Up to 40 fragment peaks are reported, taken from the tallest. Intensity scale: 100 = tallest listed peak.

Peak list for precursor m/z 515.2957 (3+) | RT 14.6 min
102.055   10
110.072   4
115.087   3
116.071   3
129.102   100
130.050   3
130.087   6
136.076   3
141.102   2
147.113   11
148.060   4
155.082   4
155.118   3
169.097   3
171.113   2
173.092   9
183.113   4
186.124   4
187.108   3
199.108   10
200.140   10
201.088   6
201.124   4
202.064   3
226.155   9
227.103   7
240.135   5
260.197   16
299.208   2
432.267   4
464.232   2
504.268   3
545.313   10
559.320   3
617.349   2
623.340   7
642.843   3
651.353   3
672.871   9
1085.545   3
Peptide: AKVGKADKEIEDLK
Estimated confidence: 90%
Other possibilities: none close
Mods: none | Calculated monoisotopic mass: 1542.8617 Da | Share of listed intensity explained: 62% | Source protein: Troponin I (B9VJM2) | Residues: 80-93 | Order taken from the database: A1-K2, G4-E9, E11-D12
Ion assignments:
102.055   10 <E immonium>
110.072   4 <?>
115.087   3 <?>
116.071   3 <?>
129.102   100 <y1-H2O>
130.050   3 <?>
130.087   6 <y1-NH3>
136.076   3 <?>
141.102   2 <b3-H2O++>
147.113   11 <y1>
148.060   4 <?>
155.082   4 <?>
155.118   3 <?>
169.097   3 <?>
171.113   2 <?>
173.092   9 <?>
183.113   4 <b2-NH3>
186.124   4 <?>
187.108   3 <?>
199.108   10 <?>
200.140   10 <b2>
201.088   6 <?>
201.124   4 <?>
202.064   3 <?>
226.155   9 <?>
227.103   7 <?>
240.135   5 <?>
260.197   16 <y2>
299.208   2 <b3>
432.267   4 <?>
464.232   2 <?>
504.268   3 <y4>
545.313   10 <?>
559.320   3 <?>
617.349   2 <y5>
623.340   7 <y11++>
642.843   3 <b12++>
651.353   3 <?>
672.871   9 <y12++>
1085.545   3 <?>

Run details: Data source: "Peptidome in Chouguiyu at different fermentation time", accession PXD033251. The sample was sourced from Siniperca chuatsi. Protease digestion: not performed. These are HCD spectra acquired on Q Exactive HF.